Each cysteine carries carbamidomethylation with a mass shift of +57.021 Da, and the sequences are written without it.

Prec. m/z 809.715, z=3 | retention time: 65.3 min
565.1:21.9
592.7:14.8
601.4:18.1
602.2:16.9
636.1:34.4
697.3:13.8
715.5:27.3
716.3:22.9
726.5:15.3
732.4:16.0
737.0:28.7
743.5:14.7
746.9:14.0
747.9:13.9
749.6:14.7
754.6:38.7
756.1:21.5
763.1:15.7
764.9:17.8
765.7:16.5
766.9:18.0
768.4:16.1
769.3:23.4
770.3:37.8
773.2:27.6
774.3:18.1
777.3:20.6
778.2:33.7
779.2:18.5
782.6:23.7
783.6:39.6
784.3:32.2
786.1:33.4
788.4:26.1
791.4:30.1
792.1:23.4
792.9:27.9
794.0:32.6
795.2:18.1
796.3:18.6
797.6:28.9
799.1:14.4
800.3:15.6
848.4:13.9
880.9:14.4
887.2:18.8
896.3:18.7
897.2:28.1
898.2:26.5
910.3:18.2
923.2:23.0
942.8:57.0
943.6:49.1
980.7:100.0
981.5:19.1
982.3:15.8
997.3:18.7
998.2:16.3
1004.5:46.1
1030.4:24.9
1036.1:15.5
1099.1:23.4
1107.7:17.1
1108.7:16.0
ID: IVESPCVLVTGEYGWTANM(ox)ER - 90%
Modified residues: oxidation on M19 | Explained intensity: 9% | Bond coverage: 5 of 20 | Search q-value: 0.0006 | Neutral mass: 2426.123 Da
Identified fragments: 565.1 y4, 636.1 y5, 737.0 y6, 896.3 b16++, 923.2 y7, 997.3 b9

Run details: The peptides result from digestion with trypsin. The fragments were produced by CID. Low-resolution MS/MS; allow 0.5 m/z on fragment masses.